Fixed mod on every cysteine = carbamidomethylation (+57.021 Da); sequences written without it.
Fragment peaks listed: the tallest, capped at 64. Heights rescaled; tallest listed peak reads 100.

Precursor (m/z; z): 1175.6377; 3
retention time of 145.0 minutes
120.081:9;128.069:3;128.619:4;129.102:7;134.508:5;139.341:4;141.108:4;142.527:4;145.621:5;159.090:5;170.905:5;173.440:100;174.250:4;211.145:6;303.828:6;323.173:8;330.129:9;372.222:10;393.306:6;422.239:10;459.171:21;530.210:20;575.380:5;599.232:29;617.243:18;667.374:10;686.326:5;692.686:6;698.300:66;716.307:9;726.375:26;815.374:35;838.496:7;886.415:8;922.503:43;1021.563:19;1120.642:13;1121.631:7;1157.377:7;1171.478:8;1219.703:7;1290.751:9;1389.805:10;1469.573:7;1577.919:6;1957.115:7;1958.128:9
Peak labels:
  129.10 y1-H2O
  330.13 b3
  372.22 y3
  422.24 internal-PVPAG
  459.17 b4
  530.21 b5
  599.23 b6-H2O
  617.24 b6
  698.30 b7-H2O
  716.31 b7
  726.38 y7
  815.37 b8
  886.42 b9
  922.50 y9
  1021.56 y10
  1120.64 y11
  1219.70 y12
  1290.75 y13
  1389.81 y14
  1957.12 y21
  1958.13 y21 13C
Match: (+42.01)-SEAEASVVATAAPAATVPATAAGVVAVVVPVPAGEPQK [90%]
Molecular formula: C156H258N40O52 | Precursor error: +3.9 ppm | Source protein: Y-box-binding protein 2 (Ybx2, Q9Z2C8) | Protein's organism: Mus musculus | Residues the ladder does not order: S1-A3, T10-V17, P18-V24, P30-V31, P32-E35, P36-K38

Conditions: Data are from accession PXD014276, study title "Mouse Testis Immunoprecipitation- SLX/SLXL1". Organism of origin: Mus musculus. Conditions of this sample: material: testis lysate; treatment: SLX/SLXL1 antibody immunoprecipitation. The protease used was trypsin. The technique used to fragment the peptides was HCD.